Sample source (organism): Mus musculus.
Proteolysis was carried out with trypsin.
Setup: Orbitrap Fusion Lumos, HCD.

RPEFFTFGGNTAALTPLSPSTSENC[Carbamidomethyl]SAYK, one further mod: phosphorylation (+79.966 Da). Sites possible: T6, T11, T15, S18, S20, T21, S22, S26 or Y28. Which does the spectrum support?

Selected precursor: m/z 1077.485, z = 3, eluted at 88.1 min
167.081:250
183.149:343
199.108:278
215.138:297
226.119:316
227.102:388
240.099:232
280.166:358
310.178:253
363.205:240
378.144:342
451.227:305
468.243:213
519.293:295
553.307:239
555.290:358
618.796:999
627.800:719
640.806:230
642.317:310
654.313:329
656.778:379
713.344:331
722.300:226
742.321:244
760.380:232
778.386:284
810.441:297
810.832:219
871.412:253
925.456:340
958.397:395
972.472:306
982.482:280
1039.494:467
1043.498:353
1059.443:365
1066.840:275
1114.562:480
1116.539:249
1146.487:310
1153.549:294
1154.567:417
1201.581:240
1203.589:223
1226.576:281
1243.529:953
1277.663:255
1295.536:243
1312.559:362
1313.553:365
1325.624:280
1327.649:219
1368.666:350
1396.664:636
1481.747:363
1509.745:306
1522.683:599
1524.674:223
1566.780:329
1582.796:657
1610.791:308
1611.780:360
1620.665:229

The observation of y10 at 1146.487 and y11 at 1243.529 is consistent with S18 and inconsistent with S20. When tested against y14++ at 810.832, b15 at 1610.791 and y14 at 1620.665, the placement at S18 holds and the placement at T15 does not. Placement on S18 fits y9 at 1059.443, y10 at 1146.487 and y11 at 1243.529; placement on T21 does not. Localized to S18: RPEFFTFGGNTAALTPLS[Phospho]PSTSENC[Carbamidomethyl]SAYK.

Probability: 0.90
Fragment annotation: 199.108 [TP internal], 215.138 [LT internal], 227.102 [PE internal], 310.178 [y2], 363.205 [y3-H2O], 378.144 [PLS[Phospho] internal], 451.227 [y4-NH3], 468.243 [y4], 618.796 [b11-H2O++], 627.800 [b11++], 654.313 [b12-H2O++], 656.778 [y12-H3PO4++], 742.321 [y6], 760.380 [b6-H2O], 778.386 [b6], 810.832 [y14++], 925.456 [b7], 958.397 [y8], 982.482 [b8], 1039.494 [b9], 1059.443 [y9], 1146.487 [y10], 1153.549 [b10], 1243.529 [y11], 1312.559 [y12-H3PO4], 1313.553 [y12-H3PO4 iso1], 1325.624 [b12], 1368.666 [a13], 1396.664 [b13], 1481.747 [a14], 1509.745 [b14], 1522.683 [y14-H3PO4], 1582.796 [a15], 1610.791 [b15], 1620.665 [y14]